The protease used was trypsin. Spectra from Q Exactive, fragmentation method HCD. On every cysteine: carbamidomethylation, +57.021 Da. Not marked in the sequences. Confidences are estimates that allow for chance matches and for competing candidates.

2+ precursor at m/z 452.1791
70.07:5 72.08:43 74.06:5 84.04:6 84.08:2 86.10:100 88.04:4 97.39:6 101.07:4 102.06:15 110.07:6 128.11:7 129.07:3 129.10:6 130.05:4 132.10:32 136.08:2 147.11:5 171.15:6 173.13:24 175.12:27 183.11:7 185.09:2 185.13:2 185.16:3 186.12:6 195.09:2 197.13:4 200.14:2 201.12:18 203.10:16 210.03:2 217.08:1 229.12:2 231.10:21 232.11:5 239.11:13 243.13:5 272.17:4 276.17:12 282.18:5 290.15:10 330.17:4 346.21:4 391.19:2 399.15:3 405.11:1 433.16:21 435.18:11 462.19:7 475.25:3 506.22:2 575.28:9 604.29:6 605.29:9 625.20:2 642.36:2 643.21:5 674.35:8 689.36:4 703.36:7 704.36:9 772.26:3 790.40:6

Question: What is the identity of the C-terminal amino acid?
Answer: Leucine or isoleucine, symbol L/I.

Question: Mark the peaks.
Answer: 132.10: y1+, 239.11: b2+, 399.15: b3+, 643.21: b5+, 772.26: b6+, 243.13: y2-H2O+, 625.20: b5-H2O+, 74.06: a1+, 405.11: internal CED, 84.04: immonium E-H2O, 86.10: immonium L/I, 88.04: immonium D, 102.06: immonium E, 110.07: immonium H

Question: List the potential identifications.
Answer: THCEDEL (90%)
Further peaks fit a co-eluting peptide: LSVEEAQK, charge 2, m/z 452.24; its peaks: 147.11: y1+, 201.12: b2+, 346.21: y3+, 475.25: y4+, 604.29: y5+, 703.36: y6+, 790.40: y7+